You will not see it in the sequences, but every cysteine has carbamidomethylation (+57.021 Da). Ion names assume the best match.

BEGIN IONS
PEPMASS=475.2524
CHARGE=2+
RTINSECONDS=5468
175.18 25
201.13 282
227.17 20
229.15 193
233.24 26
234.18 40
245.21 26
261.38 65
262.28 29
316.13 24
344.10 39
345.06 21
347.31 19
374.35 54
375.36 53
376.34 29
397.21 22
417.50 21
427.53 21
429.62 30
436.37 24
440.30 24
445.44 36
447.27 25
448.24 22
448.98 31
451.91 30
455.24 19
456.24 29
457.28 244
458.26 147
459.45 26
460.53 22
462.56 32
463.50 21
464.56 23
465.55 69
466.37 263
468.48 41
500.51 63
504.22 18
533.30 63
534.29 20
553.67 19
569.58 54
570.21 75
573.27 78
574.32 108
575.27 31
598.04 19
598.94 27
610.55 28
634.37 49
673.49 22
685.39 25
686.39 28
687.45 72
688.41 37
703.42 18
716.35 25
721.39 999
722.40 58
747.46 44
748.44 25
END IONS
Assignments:
| m/z | ion |
|---|---|
| 234.18 | y2 +SK |
| 347.31 | y3 +I |
| 533.30 | y4 +W |
| 634.37 | y5 +T |
| 721.39 | y6 +S |
| 229.15 | b2 +DI |
| 316.13 | b3 +S |
| 716.35 | b6 +TWI |
| 703.42 | y6-H2O |
| 201.13 | a2 |
| 466.37 | parent-H2O²⁺ |
| 534.29 | y4+i |
| 722.40 | y6+i |
Call: DISTWISK
Confidence: firm, 98%
Theoretical neutral mass: 948.4916 Da
Precursor mass error: -1.5 ppm
Cleavages seen: 5 of 7
Observed mass: 948.490 Da

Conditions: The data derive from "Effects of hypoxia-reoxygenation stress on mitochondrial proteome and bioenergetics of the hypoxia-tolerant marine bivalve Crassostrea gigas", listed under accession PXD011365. The sample comes from Magallana gigas. Sample details: material: gill mitochondria; extract: phosphoprotein-enriched mitochondrial proteins. Digestion of the proteins employed trypsin. Fragmentation method: CID. Low-resolution MS/MS; allow 0.5 m/z on fragment masses.